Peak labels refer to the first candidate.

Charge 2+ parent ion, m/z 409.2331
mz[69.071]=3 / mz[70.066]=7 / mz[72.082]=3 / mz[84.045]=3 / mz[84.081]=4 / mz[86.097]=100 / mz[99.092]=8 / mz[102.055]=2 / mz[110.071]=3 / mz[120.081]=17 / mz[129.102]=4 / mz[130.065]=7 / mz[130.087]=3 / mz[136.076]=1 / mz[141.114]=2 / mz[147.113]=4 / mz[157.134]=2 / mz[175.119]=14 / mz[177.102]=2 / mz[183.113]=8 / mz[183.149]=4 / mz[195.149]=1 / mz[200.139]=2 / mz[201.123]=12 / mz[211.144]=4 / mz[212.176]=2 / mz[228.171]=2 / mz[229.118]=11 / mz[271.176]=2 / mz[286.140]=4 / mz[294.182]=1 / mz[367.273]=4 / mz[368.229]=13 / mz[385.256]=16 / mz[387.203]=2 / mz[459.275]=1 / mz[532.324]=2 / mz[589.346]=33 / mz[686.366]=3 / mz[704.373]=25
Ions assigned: 175.119 -> y1, 385.256 -> y3, 532.324 -> y4, 589.346 -> y5, 704.373 -> y6, 229.118 -> b2, 286.140 -> b3, 271.176 -> y2-17, 368.229 -> y3-17, 201.123 -> a2, 183.149 -> PL-28 internal, 211.144 -> PL internal, 70.066 -> imm(P), 86.097 -> imm(L/I), 120.081 -> imm(F)
Rank 1: IN[+0.9840]GFPLR
How sure: high
Modifications: deamidation on N2 | Theoretical neutral mass: 816.4494 Da | Share of listed intensity explained: 78% | Backbone bonds with an ion: 5 of 6 | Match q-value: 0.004 | Organism: Caenorhabditis elegans | Precursor neutral mass: 816.452 Da | Stretches of unproven order: P5-L6

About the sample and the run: Species in the dataset: Caenorhabditis elegans and Homo sapiens. The enzyme used for digestion was trypsin. Acquired on Q Exactive HF with HCD.